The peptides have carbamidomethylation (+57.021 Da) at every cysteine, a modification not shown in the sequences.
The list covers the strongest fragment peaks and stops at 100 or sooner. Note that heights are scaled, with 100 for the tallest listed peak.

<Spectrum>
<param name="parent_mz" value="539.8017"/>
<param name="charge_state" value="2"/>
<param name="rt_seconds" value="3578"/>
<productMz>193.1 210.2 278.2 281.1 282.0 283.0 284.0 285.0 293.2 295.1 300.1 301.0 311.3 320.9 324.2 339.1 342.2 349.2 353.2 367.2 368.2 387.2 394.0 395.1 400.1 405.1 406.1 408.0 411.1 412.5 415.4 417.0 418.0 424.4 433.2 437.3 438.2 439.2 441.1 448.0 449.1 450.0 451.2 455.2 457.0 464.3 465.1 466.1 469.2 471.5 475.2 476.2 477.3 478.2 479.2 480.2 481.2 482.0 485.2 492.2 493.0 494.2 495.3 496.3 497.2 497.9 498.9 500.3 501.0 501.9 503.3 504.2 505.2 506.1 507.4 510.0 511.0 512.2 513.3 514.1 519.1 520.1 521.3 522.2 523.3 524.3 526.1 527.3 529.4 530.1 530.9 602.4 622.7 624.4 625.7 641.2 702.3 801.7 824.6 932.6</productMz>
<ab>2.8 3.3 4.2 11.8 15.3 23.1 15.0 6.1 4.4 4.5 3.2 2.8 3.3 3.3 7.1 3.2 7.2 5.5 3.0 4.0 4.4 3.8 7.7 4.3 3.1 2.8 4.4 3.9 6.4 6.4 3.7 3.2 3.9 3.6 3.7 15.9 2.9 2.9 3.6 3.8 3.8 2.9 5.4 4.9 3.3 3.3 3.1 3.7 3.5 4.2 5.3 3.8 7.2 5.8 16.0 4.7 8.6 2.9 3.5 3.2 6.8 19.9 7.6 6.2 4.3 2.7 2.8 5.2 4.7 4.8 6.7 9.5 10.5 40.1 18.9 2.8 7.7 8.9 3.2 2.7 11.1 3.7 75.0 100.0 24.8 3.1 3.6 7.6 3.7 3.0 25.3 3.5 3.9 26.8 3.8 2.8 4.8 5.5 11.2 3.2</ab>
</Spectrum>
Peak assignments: 278.2 [y2], 477.3 [y4], 624.4 [y5], 824.6 [y7], 602.4 [b5], 932.6 [b8], 324.2 [b3-H2O], 437.3 [b4-H2O], 530.9 [parent-H2O++], 438.2 [b4-H2O iso1]
First choice: (fo)-LISLFQAMK
How sure: possible
Close rivals: none in contention
Observed mass: 1077.589 Da

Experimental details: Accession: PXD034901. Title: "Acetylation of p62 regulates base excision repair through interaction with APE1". Species sampled: Homo sapiens. Sample details: material: cells; genotype: Flag-p62 K264Q (acetylation-mimic) expression; treatment: pull-down bait Flag-p62-K264Q; extract: Flag-M2 affinity purification. The proteins had been digested by trypsin. How were the spectra acquired? On LTQ Orbitrap Elite, using CID. Fragment m/z values are accurate only to about 0.5.